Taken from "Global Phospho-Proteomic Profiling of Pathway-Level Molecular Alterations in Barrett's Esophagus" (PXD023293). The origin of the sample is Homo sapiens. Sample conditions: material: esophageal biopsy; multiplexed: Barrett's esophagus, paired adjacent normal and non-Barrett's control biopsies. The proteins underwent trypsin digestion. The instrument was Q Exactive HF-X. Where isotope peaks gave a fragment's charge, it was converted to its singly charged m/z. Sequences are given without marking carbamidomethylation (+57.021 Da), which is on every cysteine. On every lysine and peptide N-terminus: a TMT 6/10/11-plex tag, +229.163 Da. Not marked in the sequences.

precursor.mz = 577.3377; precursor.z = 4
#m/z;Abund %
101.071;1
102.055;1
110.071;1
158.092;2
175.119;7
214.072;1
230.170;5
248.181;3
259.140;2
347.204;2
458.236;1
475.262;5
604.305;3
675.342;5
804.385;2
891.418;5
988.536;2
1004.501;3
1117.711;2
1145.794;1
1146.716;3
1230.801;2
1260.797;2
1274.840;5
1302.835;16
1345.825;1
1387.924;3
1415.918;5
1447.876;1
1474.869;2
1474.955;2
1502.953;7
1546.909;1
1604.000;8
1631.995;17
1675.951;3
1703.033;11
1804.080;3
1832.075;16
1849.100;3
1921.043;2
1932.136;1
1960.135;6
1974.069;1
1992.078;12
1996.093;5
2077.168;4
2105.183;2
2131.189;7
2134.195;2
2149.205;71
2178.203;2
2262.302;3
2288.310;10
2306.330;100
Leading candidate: TKKQELSEAEQATR (near certain, 99%)
Modified residues: only the fixed ones
Calculated monoisotopic mass: 2305.3210 Da
Error: +0.3 ppm
Bonds covered: 8 of 13
Organism: Homo sapiens
Measured neutral mass: 2305.322 Da
Fragment annotation: p (2306.330) | b8 (1631.995) | b10 (1832.075) | b5 (1302.835) | b9 (1703.033) | a8 (1604.000) | y1 (175.119) | b7 (1502.953) | b11 (1960.135) | intact tag (230.170) | y4 (475.262) | a5 (1274.840) | b6 (1415.918) | y8 (891.418) | y6 (675.342) | a6 (1387.924) | y9 (1004.501) | y5 (604.305) | a10 (1804.080) | y3 (347.204) | y7 (804.385) | a7 (1474.955) | y1-17 (158.092) | y2-17 (259.140) | Imm-Q (101.071) | a11 (1932.136) | y4-17 (458.236) | Imm-E (102.055)